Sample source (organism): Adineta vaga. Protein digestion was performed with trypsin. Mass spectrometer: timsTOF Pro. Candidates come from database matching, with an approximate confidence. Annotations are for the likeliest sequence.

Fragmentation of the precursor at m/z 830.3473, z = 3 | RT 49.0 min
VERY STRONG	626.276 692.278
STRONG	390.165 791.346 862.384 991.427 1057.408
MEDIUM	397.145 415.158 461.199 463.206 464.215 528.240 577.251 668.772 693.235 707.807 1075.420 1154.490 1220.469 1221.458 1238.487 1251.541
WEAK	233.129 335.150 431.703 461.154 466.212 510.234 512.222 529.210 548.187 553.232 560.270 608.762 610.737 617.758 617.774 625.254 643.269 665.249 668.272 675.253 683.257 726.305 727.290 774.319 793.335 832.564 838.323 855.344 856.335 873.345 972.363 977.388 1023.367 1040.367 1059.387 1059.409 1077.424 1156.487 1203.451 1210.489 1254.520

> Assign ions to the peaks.
335.150 y2; 390.165 internal PYE; 397.145 b4-18; 415.158 b4; 461.154 internal DTED; 463.206 y3; 510.234 b5-18; 528.240 b5; 553.232 internal YPYE; 560.270 internal PYEAV; 577.251 y4; 617.758 y10-17^2; 625.254 b6-18; 626.276 y10^2; 643.269 b6; 675.253 y5-17; 692.278 y5; 707.807 y11^2; 726.305 b7-18; 727.290 b7-17; 774.319 y6-17; 791.346 y6; 855.344 b8-18; 856.335 b8-17; 862.384 y7; 991.427 y8; 1057.408 b10-18; 1075.420 b10; 1154.490 y9; 1210.489 a11; 1220.469 b11-18; 1221.458 b11-17; 1238.487 b11; 1251.541 y10

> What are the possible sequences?
ENNGIDTEDSYPYEAVDNQC(+57.02)R
Confidence: 99%
Alternative assignments: none in contention

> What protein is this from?
G-protein coupled receptors family 1 profile domain-containing protein (XAT740_LOCUS3026, A0A813SUJ6, Adineta ricciae), residues 195 to 215 (shared; other genes: 5).